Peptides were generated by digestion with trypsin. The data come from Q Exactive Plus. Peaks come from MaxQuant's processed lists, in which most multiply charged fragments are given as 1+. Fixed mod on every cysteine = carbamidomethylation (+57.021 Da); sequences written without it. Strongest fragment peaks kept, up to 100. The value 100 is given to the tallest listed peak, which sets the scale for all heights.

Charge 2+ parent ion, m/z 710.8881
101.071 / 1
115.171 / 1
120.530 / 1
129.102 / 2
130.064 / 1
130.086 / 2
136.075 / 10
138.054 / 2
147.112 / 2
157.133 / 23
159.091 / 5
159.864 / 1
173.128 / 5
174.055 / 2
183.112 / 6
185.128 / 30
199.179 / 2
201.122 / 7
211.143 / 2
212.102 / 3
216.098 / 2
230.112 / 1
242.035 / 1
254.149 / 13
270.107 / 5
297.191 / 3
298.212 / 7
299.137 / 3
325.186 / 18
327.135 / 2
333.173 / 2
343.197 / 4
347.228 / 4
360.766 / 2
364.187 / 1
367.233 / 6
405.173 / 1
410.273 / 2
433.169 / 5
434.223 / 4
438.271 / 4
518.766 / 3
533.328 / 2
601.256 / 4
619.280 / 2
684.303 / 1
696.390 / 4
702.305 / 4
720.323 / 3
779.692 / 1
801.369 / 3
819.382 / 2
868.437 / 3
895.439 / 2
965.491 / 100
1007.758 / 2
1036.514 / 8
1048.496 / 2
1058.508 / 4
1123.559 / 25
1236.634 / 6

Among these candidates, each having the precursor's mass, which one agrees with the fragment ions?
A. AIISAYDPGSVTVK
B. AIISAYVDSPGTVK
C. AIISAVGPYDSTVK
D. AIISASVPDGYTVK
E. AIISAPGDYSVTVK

Result: E, AIISAPGDYSVTVK. Matches (b and y ions) = 10 for A, 9 for B, 9 for C, 9 for D and 12 for E.

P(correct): 99%
Annotated peaks:
y1-H2O: 129.102
y1-NH3: 130.086
imm(Y): 136.075
y1: 147.112
a2: 157.133
internal-IS-CO: 173.128
internal-IS-H2O: 183.112
b2: 185.128
internal-IS: 201.122
internal-PGD: 270.107
b3: 298.212
y3: 347.228
b4-H2O: 367.233
internal-PGDY: 433.169
b5-H2O: 438.271
y10^2: 518.766
y5: 533.328
y6: 696.390
y8: 868.437
y9: 965.491
y10: 1036.514
y11: 1123.559
y12: 1236.634